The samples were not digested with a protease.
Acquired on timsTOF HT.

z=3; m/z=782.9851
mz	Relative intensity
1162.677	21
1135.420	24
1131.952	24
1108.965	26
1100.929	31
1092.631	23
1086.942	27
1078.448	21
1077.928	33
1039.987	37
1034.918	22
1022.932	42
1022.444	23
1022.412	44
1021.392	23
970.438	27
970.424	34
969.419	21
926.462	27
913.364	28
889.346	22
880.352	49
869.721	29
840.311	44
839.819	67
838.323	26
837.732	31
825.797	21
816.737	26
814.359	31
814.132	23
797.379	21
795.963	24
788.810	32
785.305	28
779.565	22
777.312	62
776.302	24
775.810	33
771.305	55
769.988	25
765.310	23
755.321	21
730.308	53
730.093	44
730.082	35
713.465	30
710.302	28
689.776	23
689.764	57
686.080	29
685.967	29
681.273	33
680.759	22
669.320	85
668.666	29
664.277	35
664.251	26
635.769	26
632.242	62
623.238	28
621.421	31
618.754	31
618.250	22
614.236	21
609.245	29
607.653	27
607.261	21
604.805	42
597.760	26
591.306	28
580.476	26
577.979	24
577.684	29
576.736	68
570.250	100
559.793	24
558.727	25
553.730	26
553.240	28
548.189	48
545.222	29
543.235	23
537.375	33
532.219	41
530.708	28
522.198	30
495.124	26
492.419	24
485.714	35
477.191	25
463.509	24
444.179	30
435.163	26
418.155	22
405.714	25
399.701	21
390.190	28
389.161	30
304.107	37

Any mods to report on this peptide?
No modification to report.

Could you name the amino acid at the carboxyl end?
Leucine or isoleucine, L/I.

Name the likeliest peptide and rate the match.
SSEMARDEDGGQDGDQVGHEDL, probability 99%

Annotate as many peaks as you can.
570.250 (y5), 669.320 (y6), 797.379 (y7), 969.419 (y9), 1022.412 (y19^2), 1086.942 (y20^2), 435.163 (b4), 777.312 (b7), 389.161 (b7^2), 1021.392 (b9), 1135.420 (b11), 632.242 (b12^2), 689.764 (b13^2), 839.819 (b16^2), 889.346 (b17^2), 390.190 (y7-H2O^2), 597.760 (y11-H2O^2), 1077.928 (y20-H2O^2), 1078.448 (y20-NH3^2), 530.708 (b10-H2O^2), 623.238 (b12-H2O^2), 680.759 (b13-H2O^2), 880.352 (b17-H2O^2)

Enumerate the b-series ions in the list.
b4, b7, b9, b11, b12, b13, b16 and b17.

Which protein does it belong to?
Proenkephalin-B (Pdyn, O35417), residues 177 to 198.